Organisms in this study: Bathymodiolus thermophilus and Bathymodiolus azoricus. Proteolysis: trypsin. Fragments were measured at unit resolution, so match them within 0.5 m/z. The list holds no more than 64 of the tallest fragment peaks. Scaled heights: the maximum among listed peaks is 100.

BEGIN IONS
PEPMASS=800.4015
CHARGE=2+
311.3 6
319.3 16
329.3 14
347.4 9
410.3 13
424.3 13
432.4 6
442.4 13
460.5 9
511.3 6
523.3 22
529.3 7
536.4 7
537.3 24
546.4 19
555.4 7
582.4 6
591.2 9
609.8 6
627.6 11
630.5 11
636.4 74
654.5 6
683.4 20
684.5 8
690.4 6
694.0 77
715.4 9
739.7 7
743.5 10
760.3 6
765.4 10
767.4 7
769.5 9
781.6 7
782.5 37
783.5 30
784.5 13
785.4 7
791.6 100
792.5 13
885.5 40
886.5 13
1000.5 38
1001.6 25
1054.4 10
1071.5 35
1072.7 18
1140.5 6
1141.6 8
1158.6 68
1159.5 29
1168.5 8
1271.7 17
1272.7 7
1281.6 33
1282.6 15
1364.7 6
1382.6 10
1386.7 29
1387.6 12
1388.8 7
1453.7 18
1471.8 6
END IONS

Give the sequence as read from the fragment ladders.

Precursor (2+) at m/z 800.4015: neutral mass 1598.788 Da.

y-ion ladder, read starting at the C-terminus, from H2O plus a proton (19.018):
y 319.3: +300.3 = a gap, perhaps H + Y, or N + W
y 432.4: +113.1 = L/I
y 546.4: +114.0 = N
y 683.4: +137.0 = H
y 784.5: +101.1 = T
y 885.5: +101.0 = T
y 1000.5: +115.0 = D
y 1071.5: +71.0 = A
y 1158.6: +87.1 = S
y 1271.7: +113.1 = L/I
y 1386.7: +115.0 = D
Final y -> MH+: 213.1 = a gap, perhaps G + R, or N + V

Stepping through the b ions from the N-terminus, beginning from a proton (1.007):
b 329.3: +328.3 = a gap that this step does not resolve
b 442.4: +113.1 = L/I
b 715.4: +273.0 = a gap, perhaps S + W
b 1054.4: +339.0 = a gap that this step does not resolve
b 1168.5: +114.1 = N
b 1281.6: +113.1 = L/I
b 1382.6: +101.0 = T
b 1453.7: +71.1 = A
What is left from the last b ion to MH+ less water: 128.1 = K/Q

What the steps support is (213.1 Da)DLSADTTHNLTA(K/Q); they leave the rest open. L = Leu or Ile.

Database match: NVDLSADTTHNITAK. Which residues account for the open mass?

213.1: NV, 213.111 by calculation
Whole peptide: calculated 1598.790 Da, measured 1598.788.

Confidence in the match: near certain
Peaks accounted for: 319.3: y3+ | 329.3: b3+ | 424.3: b4-H2O+ | 432.4: y4+ | 442.4: b4+ | 511.3: b5-H2O+ | 536.4: y10++ | 546.4: y5+ | 582.4: b6-H2O+ | 636.4: y12++ | 683.4: y6+ | 684.5: y6+ isotope | 694.0: y13++ | 715.4: b7+ | 743.5: y14++ | 767.4: y7-NH3+ | 784.5: y7+ | 785.4: y7+ isotope | 791.6: precursor-H2O++ | 885.5: y8+ | 886.5: y8+ isotope | 1000.5: y9+ | 1001.6: y9+ isotope | 1054.4: b10+ | 1071.5: y10+ | 1072.7: y10+ isotope | 1141.6: y11-NH3+ | 1158.6: y11+ | 1159.5: y11+ isotope | 1168.5: b11+ | 1271.7: y12+ | 1272.7: y12+ isotope | 1281.6: b12+ | 1282.6: b12+ isotope | 1364.7: b13-H2O+ | 1382.6: b13+ | 1386.7: y13+ | 1387.6: y13+ isotope | 1453.7: b14+